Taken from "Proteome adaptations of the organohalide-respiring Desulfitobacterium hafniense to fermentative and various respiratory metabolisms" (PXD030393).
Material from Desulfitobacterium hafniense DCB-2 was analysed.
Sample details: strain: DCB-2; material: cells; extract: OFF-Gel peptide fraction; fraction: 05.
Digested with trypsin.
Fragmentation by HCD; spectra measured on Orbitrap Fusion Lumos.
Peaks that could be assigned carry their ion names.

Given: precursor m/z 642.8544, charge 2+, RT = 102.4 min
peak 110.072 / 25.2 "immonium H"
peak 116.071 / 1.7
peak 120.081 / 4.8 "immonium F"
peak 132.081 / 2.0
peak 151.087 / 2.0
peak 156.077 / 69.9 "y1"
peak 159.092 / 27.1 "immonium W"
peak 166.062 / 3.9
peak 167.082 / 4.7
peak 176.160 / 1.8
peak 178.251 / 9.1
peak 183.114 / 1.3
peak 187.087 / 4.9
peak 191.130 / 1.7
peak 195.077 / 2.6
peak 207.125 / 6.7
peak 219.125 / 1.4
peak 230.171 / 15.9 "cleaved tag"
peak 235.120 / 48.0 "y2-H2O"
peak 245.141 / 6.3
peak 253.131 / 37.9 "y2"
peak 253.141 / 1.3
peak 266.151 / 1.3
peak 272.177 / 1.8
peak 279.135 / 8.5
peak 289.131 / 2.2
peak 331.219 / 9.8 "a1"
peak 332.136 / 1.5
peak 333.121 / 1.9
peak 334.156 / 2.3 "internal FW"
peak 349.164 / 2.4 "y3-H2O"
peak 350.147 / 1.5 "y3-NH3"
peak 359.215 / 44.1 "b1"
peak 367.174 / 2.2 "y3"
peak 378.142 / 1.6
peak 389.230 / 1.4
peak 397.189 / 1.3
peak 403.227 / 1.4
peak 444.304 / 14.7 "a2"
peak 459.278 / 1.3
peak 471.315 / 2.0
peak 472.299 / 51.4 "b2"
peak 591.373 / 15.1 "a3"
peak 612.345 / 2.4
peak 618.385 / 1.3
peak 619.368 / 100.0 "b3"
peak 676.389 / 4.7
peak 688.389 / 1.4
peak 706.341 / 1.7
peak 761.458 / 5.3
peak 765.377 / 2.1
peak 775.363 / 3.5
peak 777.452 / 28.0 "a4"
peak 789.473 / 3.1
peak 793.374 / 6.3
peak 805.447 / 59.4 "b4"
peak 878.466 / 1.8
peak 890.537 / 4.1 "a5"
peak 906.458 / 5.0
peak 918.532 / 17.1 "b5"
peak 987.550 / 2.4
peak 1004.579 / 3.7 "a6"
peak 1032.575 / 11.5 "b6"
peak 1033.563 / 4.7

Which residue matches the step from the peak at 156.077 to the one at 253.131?
Peak-to-peak difference 97.054; matches proline (P), residue mass 97.053.

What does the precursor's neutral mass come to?
Neutral mass: 1283.694 Da; formula: (m/z − 1.00728) × 2.

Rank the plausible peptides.
* (+229.16)-EIFWINPH, probability 0.99